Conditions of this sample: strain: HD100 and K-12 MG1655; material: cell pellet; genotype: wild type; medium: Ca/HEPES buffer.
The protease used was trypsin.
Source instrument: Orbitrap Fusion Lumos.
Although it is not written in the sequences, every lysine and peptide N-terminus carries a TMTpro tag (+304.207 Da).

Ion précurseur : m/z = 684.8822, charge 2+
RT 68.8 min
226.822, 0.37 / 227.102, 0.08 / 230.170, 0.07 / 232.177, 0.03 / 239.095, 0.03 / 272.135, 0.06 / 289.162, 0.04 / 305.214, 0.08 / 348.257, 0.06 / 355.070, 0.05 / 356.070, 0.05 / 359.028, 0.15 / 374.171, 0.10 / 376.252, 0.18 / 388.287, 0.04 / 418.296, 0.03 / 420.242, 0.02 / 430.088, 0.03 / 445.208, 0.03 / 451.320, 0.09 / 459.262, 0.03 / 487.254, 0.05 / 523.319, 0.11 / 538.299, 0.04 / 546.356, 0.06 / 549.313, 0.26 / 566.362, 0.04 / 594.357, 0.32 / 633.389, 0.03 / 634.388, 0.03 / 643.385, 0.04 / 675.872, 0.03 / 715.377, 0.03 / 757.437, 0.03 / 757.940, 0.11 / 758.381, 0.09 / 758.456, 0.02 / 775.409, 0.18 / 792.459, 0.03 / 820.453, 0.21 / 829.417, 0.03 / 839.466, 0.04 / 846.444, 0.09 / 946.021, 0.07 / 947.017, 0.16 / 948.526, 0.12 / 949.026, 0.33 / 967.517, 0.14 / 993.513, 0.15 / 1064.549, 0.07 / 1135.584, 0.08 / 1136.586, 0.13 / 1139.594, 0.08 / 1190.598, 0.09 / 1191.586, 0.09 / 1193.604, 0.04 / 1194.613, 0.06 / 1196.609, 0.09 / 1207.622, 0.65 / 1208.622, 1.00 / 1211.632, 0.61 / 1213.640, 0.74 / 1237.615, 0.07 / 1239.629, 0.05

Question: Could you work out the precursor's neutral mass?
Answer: With 1.00728 as the proton mass, (m/z − 1.00728) × 2 = 1367.750 Da.

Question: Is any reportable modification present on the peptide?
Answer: No, nothing to report.

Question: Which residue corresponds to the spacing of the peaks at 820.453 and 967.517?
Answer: Gap: 147.064 | Match: phenylalanine (F) | Residue mass: 147.068

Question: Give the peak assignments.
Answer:
289.162,y2
549.313,y4
775.409,y6
846.444,y7
993.513,y8
376.252,b1
523.319,b2
594.357,b3
820.453,b5
967.517,b6
272.135,y2-NH3
758.381,y6-NH3
829.417,y7-NH3
348.257,a1
566.362,a3
792.459,a5
675.872,precursor-H2O(2+)
374.171,internal PEF
445.208,internal FAPE
487.254,internal PEFI
305.214,tag ion

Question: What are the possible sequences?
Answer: AFAPEFINR
Estimated probability: 0.99

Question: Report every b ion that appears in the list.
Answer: b1, b2, b3, b5 and b6.

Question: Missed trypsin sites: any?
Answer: There are none.

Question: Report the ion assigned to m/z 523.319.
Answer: m/z 523.319 is assigned as b2, that is, the first 2 residues (AF), charge 1+.

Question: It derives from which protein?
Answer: ATP-dependent Clp protease subunit (clpA, Q6MNG8), residues 648 to 656.